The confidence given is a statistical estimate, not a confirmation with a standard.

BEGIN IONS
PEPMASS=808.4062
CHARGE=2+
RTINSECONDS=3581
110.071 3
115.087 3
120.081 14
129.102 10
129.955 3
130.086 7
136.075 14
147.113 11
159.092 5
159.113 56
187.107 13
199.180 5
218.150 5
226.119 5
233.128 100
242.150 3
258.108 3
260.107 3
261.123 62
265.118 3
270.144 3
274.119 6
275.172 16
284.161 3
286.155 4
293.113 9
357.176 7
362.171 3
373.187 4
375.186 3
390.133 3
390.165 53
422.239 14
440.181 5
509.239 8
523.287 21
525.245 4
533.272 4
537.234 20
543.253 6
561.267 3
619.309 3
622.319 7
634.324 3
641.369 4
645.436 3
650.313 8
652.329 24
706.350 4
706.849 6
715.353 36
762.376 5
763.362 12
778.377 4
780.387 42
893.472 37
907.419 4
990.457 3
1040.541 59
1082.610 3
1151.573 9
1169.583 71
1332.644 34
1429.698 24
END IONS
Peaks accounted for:
* 120.081 = immonium F
* 129.102 = y1-H2O
* 130.086 = y1-NH3
* 136.075 = immonium Y
* 147.113 = y1
* 159.113 = a2
* 187.107 = b2
* 218.150 = y2
* 233.128 = internal-PY-CO
* 242.150 = internal-LQ
* 258.108 = internal-QE
* 261.123 = internal-PY
* 265.118 = internal-YE-CO
* 275.172 = y3
* 284.161 = b3
* 293.113 = internal-YE
* 390.165 = internal-PYE
* 422.239 = y4
* 440.181 = internal-YEF
* 523.287 = y5
* 537.234 = internal-PYEF
* 634.324 = y6-H2O
* 650.313 = internal-PYEFL
* 652.329 = y6
* 706.350 = y12-H2O^2
* 706.849 = y12-H2O^2+i
* 715.353 = y12^2
* 762.376 = y7-H2O
* 763.362 = y7-NH3
* 778.377 = internal-PYEFLQ
* 780.387 = y7
* 893.472 = y8
* 1040.541 = y9
* 1151.573 = y10-H2O
* 1169.583 = y10
* 1332.644 = y11
* 1429.698 = y12
Call: SVPYEFLQETFGAK (0.99)
Mods: none
Formula: C76H110N16O23
Calculated monoisotopic mass: 1614.7930 Da
Precursor mass error: +3.0 ppm
Matched intensity: 88%
Backbone bonds with an ion: 12 of 13
Stretches of unproven order: S1-V2

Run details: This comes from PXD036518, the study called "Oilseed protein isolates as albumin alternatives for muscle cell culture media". Recorded for this sample: organism: Brassica napus; material: rapeseed protein isolate; extract: alkaline extraction, acid precipitation, soluble at pH 7.2, ultrafiltration 3 kDa. The peptides result from digestion with trypsin. For these measurements the instrument was Orbitrap Exploris 480 and fragmentation was done by HCD.